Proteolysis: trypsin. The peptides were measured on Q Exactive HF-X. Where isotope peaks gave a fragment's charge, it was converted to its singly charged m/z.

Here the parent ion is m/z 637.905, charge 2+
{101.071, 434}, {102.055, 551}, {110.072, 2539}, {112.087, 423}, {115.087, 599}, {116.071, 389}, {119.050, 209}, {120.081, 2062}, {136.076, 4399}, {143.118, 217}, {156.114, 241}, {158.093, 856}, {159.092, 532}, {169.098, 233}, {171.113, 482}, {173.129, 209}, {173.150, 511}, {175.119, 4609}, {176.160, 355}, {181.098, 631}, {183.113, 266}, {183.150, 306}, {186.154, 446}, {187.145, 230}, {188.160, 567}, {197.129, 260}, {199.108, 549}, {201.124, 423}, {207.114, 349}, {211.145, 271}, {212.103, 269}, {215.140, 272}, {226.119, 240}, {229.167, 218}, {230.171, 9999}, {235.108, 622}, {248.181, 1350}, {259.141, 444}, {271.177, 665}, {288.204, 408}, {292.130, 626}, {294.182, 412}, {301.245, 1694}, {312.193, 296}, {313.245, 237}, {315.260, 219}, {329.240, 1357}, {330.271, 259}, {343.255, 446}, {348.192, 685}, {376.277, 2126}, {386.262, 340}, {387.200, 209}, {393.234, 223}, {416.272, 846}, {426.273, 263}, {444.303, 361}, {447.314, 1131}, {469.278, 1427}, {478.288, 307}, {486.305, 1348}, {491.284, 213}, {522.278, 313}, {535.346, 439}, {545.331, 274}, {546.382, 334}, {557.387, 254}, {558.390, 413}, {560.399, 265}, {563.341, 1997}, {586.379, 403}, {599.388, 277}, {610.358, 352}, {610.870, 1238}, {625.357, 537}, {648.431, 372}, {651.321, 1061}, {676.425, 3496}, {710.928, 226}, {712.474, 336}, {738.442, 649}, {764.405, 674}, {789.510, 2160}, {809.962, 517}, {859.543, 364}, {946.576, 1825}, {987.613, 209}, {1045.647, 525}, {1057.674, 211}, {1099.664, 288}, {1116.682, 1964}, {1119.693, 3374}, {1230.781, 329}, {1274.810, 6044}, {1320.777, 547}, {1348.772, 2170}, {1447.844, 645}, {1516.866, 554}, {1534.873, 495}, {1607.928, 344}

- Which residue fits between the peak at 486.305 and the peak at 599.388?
  Observed 113.083, residue mass 113.084, matched to leucine or isoleucine (L/I).

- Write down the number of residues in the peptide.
  A total of 9 residues.

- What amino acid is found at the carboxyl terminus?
  It is arginine (R).

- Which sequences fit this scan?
  [+229.1629]-VSFLLPTLR
Certainty: 0.99
Lower-ranked matches: -

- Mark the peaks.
  tag ion 230.171
precursor 1274.810
y1 175.119
b4 676.425
b5 789.510
F immonium 120.081
b3 563.341
y8 946.576
a1 301.245
y4-NH3 469.278
b1 329.240
y4 486.305
y1-NH3 158.093
b2 416.272
internal SFL 348.192
y2-NH3 271.177
a3 535.346
R-NH3 immonium 112.087
internal LPT-H2O 294.182
y2 288.204
a4 648.431
y7 859.543
y6 712.474
internal LPT 312.193
y5 599.388
b3-H2O 545.331
b7 987.613

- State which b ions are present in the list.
  b1, b2, b3, b4, b5 and b7.